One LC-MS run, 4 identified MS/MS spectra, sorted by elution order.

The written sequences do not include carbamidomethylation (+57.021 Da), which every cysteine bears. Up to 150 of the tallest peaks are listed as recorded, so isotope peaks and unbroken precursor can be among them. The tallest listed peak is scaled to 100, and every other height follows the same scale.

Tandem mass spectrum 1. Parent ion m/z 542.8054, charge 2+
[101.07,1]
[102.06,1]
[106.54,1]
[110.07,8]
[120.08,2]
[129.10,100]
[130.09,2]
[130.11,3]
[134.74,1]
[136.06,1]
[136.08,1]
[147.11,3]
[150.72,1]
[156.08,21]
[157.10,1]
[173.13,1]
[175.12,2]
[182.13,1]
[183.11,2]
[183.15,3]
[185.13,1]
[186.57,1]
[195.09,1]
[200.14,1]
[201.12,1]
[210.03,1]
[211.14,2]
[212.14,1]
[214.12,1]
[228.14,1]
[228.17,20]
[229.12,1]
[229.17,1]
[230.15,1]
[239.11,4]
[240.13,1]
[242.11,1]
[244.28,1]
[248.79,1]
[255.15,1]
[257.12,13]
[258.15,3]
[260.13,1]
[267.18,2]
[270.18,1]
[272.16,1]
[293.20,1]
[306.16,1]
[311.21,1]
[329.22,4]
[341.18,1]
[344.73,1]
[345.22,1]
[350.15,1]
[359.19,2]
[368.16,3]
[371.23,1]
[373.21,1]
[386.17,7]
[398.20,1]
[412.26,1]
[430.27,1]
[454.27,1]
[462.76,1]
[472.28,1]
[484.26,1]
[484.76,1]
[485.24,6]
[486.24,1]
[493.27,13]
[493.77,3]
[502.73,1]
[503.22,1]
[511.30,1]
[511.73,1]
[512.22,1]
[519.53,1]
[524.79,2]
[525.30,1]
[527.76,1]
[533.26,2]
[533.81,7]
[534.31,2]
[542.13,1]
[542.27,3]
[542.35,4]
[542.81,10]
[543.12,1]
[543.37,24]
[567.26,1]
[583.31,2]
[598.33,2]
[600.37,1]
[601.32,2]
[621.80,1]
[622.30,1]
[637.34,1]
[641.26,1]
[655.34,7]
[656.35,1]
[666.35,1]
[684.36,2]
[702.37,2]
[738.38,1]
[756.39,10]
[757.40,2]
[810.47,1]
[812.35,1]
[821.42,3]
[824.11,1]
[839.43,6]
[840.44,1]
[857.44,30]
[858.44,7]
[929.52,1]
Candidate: VKTTGIVETH
Confidence in the match: near certain, 99%
Other contenders: n/a
Identified fragments:
156.08,y1
257.12,y2
386.17,y3
485.24,y4
598.33,y5
655.34,y6
756.39,y7
857.44,y8
493.27,y9^2+
228.17,b2
329.22,b3
430.27,b4
600.37,b6
239.11,y2-H2O
368.16,y3-H2O
637.34,y6-H2O
738.38,y7-H2O
839.43,y8-H2O
484.26,y9-H2O^2+
211.14,b2-NH3
311.21,b3-H2O
412.26,b4-H2O
810.47,b8-H2O
201.12,VE-CO internal
212.14,KT-H2O internal
229.12,VE internal
230.15,KT internal
242.11,TTG-H2O internal
260.13,TTG internal
270.18,GIV internal
272.16,TGI internal
371.23,TGIV internal
373.21,TTGI internal
102.06,immonium E
110.07,immonium H
229.17,b2 isotope
484.76,y9-H2O^2+ isotope
486.24,y4 isotope
493.77,y9^2+ isotope
656.35,y6 isotope
757.40,y7 isotope
840.44,y8-H2O isotope
858.44,y8 isotope

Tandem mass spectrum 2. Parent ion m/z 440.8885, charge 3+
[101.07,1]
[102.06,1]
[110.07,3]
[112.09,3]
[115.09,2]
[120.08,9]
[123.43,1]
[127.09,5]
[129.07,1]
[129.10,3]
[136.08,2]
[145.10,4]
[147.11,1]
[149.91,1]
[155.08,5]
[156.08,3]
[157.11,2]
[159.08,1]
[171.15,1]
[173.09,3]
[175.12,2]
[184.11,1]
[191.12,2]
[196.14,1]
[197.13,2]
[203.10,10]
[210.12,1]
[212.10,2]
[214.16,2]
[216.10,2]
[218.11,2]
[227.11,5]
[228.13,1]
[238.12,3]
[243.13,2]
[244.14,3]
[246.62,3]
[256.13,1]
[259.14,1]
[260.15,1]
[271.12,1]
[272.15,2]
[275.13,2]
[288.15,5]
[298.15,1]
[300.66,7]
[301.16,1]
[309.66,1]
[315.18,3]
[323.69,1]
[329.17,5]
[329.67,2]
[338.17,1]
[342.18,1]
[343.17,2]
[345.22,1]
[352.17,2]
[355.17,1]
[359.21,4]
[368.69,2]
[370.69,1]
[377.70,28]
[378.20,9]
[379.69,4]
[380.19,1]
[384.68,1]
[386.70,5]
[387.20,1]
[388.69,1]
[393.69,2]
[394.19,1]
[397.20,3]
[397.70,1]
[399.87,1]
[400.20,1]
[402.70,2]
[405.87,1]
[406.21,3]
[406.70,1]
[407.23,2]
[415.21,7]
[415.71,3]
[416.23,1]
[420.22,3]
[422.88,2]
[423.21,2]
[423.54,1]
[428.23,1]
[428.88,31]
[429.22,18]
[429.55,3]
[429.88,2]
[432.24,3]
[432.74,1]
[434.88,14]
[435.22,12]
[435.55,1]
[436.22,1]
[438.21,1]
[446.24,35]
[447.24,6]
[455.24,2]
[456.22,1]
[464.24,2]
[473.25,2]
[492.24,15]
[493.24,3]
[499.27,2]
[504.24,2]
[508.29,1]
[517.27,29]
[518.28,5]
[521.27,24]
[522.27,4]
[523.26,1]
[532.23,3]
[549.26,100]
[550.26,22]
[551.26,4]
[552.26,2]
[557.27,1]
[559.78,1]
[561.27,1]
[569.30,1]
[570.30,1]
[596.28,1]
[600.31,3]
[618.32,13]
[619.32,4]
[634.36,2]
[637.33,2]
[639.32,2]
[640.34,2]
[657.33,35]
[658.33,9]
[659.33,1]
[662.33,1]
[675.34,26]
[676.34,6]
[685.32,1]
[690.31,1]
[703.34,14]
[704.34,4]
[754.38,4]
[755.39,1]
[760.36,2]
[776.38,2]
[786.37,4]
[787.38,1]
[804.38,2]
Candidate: RMFGGPGTASRPS
Confidence in the match: near certain, 99%
Other contenders: n/a
Identified fragments:
203.10,y2
359.21,y3
446.24,y4
517.27,y5
259.14,y5^2+
618.32,y6
309.66,y6^2+
675.34,y7
338.17,y7^2+
386.70,y8^2+
415.21,y9^2+
288.15,b2
218.11,b3^2+
492.24,b4
246.62,b4^2+
549.26,b5
275.13,b5^2+
703.34,b7
352.17,b7^2+
804.38,b8
402.70,b8^2+
438.21,b9^2+
559.78,b11^2+
342.18,y3-NH3
428.23,y4-H2O
499.27,y5-H2O
600.31,y6-H2O
300.66,y6-H2O^2+
657.33,y7-H2O
329.17,y7-H2O^2+
754.38,y8-H2O
377.70,y8-H2O^2+
406.21,y9-H2O^2+
271.12,b2-NH3
532.23,b5-NH3
685.32,b7-H2O
343.17,b7-H2O^2+
786.37,b8-H2O
393.69,b8-H2O^2+
260.15,a2
464.24,a4
521.27,a5
776.38,a8
434.88,precursor-H2O^3+
127.09,GP-CO internal
145.10,TA-CO internal
155.08,GP internal
159.08,GT internal
173.09,TA internal
212.10,GGP internal
238.12,PGT-H2O internal
244.14,SR internal
256.13,PGT internal
315.18,ASR internal
416.23,TASR internal
570.30,PGTASR internal
112.09,immonium R-NH3
120.08,immonium F
301.16,y6-H2O^2+ isotope
329.67,y7-H2O^2+ isotope
378.20,y8-H2O^2+ isotope
387.20,y8^2+ isotope
394.19,b8-H2O^2+ isotope
406.70,y9-H2O^2+ isotope
415.71,y9^2+ isotope
435.22,precursor-H2O^3+ isotope
435.55,precursor-H2O^3+ 2nd isotope
447.24,y4 isotope
493.24,b4 isotope
518.28,y5 isotope
522.27,a5 isotope
550.26,b5 isotope
551.26,b5 2nd isotope
552.26,b5 3rd isotope
619.32,y6 isotope
658.33,y7-H2O isotope
659.33,y7-H2O 2nd isotope
676.34,y7 isotope
704.34,b7 isotope
755.39,y8-H2O isotope
787.38,b8-H2O isotope

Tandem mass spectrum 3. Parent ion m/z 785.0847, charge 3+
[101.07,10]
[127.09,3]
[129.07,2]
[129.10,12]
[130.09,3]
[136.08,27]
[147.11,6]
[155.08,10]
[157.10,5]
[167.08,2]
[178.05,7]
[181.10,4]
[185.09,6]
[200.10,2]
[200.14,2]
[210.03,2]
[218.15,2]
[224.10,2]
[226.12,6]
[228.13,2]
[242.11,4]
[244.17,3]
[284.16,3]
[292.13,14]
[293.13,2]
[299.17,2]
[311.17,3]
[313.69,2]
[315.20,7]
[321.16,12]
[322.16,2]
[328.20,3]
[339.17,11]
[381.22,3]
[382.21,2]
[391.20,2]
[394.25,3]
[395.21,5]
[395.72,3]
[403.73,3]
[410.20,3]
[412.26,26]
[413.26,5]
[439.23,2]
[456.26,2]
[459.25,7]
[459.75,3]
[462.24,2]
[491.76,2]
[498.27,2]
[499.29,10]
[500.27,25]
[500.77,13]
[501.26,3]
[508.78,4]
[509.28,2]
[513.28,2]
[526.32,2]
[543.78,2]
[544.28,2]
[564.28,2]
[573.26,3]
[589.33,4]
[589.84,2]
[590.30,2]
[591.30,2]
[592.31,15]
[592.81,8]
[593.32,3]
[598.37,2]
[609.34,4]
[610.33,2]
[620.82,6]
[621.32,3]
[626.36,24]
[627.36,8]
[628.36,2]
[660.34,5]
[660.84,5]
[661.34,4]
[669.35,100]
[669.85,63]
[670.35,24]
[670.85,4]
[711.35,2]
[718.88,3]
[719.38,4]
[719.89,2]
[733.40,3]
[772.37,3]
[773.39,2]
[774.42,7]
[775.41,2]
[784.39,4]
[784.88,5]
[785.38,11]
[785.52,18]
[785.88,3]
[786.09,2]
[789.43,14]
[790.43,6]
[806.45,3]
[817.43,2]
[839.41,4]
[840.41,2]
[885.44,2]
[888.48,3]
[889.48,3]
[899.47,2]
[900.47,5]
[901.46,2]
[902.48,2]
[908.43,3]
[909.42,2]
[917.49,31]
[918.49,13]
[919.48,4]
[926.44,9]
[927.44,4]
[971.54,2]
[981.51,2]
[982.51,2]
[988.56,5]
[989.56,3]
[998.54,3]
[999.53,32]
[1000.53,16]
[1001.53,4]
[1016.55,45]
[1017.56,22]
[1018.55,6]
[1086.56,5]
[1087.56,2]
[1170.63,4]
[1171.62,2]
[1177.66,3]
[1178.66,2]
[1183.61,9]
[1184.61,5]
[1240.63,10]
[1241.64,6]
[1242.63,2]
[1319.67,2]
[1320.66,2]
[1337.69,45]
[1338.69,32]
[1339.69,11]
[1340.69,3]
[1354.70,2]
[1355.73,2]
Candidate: KAQQGLYQVPGPSPQFQSPPAK
Confidence in the match: near certain, 99%
Other contenders: n/a
Identified fragments:
147.11,y1
218.15,y2
315.20,y3
412.26,y4
499.29,y5
774.42,y7
999.53,y9
500.27,y9^2+
1086.56,y10
543.78,y10^2+
1183.61,y11
592.31,y11^2+
1240.63,y12
620.82,y12^2+
1337.69,y13
669.35,y13^2+
718.88,y14^2+
200.14,b2
328.20,b3
456.26,b4
513.28,b5
626.36,b6
313.69,b6^2+
789.43,b7
395.21,b7^2+
917.49,b8
459.25,b8^2+
1016.55,b9
508.78,b9^2+
1170.63,b11
129.10,y1-H2O
130.09,y1-NH3
394.25,y4-H2O
885.44,y8-NH3
981.51,y9-H2O
982.51,y9-NH3
491.76,y9-NH3^2+
1319.67,y13-H2O
1320.66,y13-NH3
660.34,y13-H2O^2+
311.17,b3-NH3
439.23,b4-NH3
609.34,b6-NH3
899.47,b8-H2O
900.47,b8-NH3
998.54,b9-H2O
598.37,a6
988.56,a9
127.09,PG-CO internal
155.08,PG internal
157.10,PS-CO internal
167.08,PS-H2O internal
185.09,PS internal
200.10,AQ internal
224.10,GPS-H2O internal
226.12,PQ internal
228.13,QV internal
242.11,GPS internal
292.13,YQ internal
299.17,QGL internal
339.17,PGPS internal
382.21,QVPG internal
391.20,YQV internal
410.20,PSPQ internal
462.24,QGLY internal
564.28,PGPSPQ internal
101.07,immonium Q
136.08,immonium Y
293.13,YQ internal isotope
395.72,b7^2+ isotope
413.26,y4 isotope
459.75,b8^2+ isotope
500.77,y9^2+ isotope
509.28,b9^2+ isotope
544.28,y10^2+ isotope
592.81,y11^2+ isotope
593.32,y11^2+ 2nd isotope
621.32,y12^2+ isotope
660.84,y13-H2O^2+ isotope
661.34,y13-H2O^2+ 2nd isotope
669.85,y13^2+ isotope
670.35,y13^2+ 2nd isotope
670.85,y13^2+ 3rd isotope
719.38,y14^2+ isotope
719.89,y14^2+ 2nd isotope
775.41,y7 isotope
790.43,b7 isotope
918.49,b8 isotope
919.48,b8 2nd isotope
989.56,a9 isotope
1000.53,y9 isotope
1001.53,y9 2nd isotope
1017.56,b9 isotope
1087.56,y10 isotope
1171.62,b11 isotope
1184.61,y11 isotope
1241.64,y12 isotope
1242.63,y12 2nd isotope
1338.69,y13 isotope
1339.69,y13 2nd isotope

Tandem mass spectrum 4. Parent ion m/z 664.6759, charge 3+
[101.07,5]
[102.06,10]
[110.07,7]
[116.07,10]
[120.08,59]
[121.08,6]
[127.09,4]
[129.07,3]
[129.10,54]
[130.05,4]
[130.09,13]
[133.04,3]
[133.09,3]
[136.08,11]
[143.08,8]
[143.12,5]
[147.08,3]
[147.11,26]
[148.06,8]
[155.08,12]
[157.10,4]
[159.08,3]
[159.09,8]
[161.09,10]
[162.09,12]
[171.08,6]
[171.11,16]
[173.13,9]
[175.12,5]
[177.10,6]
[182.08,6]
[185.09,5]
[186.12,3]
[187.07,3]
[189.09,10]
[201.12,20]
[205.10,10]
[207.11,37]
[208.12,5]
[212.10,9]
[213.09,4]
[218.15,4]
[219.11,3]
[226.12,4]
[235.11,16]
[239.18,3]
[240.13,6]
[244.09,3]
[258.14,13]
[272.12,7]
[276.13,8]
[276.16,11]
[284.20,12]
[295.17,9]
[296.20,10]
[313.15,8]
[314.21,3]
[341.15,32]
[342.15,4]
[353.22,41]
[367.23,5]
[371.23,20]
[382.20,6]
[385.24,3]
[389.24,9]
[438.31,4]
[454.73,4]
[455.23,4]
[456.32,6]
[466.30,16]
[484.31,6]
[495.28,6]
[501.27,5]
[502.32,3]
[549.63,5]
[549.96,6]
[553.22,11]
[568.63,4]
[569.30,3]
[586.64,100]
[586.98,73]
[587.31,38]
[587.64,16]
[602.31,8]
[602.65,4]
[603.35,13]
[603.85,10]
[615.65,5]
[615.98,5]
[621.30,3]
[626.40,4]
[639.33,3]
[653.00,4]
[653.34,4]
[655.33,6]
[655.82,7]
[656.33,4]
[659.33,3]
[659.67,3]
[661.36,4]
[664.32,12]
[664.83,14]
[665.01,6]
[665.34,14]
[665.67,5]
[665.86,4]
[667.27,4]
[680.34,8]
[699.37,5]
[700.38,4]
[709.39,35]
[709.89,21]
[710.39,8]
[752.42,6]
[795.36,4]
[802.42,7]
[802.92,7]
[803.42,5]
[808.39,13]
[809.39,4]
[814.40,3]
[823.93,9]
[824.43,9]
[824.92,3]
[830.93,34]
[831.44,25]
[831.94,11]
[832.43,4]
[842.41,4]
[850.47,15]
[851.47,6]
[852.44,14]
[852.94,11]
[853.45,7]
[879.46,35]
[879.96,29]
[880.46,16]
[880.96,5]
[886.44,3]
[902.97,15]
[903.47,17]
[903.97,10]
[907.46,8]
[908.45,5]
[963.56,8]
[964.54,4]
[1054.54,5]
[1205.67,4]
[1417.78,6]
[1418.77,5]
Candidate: FSPGGEPDGGKISNFLLEK
Confidence in the match: near certain, 99%
Other contenders: n/a
Identified fragments:
147.11,y1
276.16,y2
389.24,y3
502.32,y4
850.47,y7
963.56,y8
1205.67,y11
603.35,y11^2+
1417.78,y13
709.39,y13^2+
802.42,y15^2+
830.93,y16^2+
879.46,y17^2+
586.64,y17^3+
615.65,y18^3+
235.11,b2
129.10,y1-H2O
130.09,y1-NH3
258.14,y2-H2O
371.23,y3-H2O
484.31,y4-H2O
207.11,a2
212.10,PGG internal
244.09,GGE internal
341.15,PGGE internal
455.23,PDGGK internal
553.22,PGGEPD internal
102.06,immonium E
120.08,immonium F
121.08,immonium F isotope
208.12,a2 isotope
342.15,PGGE internal isotope
586.98,y17^3+ isotope
587.31,y17^3+ 2nd isotope
587.64,y17^3+ 3rd isotope
603.85,y11^2+ isotope
615.98,y18^3+ isotope
709.89,y13^2+ isotope
710.39,y13^2+ 2nd isotope
802.92,y15^2+ isotope
831.44,y16^2+ isotope
831.94,y16^2+ 2nd isotope
851.47,y7 isotope
879.96,y17^2+ isotope
880.46,y17^2+ 2nd isotope
880.96,y17^2+ 3rd isotope
1418.77,y13 isotope

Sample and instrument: Organism: Homo sapiens. Conditions of this sample: strain: HUVEC; material: endothelial cell lysate immunoprecipitate; treatment: VEGF; time: 60 min; method: nanoLC-MS/MS Q Exactive, label-free DDA. Fragmentation | HCD.